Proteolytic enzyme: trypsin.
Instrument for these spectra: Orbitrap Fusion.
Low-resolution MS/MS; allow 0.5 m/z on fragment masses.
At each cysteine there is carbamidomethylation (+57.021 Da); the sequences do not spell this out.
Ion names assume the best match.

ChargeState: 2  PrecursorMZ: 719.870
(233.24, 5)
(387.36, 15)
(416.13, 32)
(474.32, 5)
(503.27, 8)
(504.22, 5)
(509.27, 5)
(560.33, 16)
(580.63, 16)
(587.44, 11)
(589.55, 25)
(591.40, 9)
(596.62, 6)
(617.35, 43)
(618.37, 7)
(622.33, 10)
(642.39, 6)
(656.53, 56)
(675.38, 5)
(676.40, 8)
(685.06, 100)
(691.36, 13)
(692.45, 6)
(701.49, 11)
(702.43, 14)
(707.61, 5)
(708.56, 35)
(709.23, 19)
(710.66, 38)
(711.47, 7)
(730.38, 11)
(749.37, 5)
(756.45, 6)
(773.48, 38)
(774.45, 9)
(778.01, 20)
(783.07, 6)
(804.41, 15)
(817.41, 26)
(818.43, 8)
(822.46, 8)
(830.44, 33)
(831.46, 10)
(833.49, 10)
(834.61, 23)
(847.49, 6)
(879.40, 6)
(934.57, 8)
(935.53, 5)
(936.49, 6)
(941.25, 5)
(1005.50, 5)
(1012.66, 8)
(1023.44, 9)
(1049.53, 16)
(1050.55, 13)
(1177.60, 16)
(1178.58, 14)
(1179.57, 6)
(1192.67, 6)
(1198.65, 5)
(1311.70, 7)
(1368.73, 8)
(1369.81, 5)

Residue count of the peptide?
It contains 14 residues.

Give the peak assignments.
ion	m/z
y4+	416.13
y5+	503.27
y6+	560.33
y7+	617.35
y8+	730.38
y9+	817.41
y12+	1192.67
b4+	509.27
b5+	622.33
b6+	709.23
b7+	822.46
b8+	879.40
b9+	936.49
b10+	1023.44
b6-H2O+	691.36
b7-H2O+	804.41
b10-H2O+	1005.50
precursor-H2O++	710.66
y7+ isotope	618.37
b6-H2O+ isotope	692.45
y9+ isotope	818.43

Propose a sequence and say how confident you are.
#1 VFFDISIGGSPSGR 0.99

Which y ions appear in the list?
y4, y5, y6, y7, y8, y9 and y12.

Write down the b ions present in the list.
b4, b5, b6, b7, b8, b9 and b10.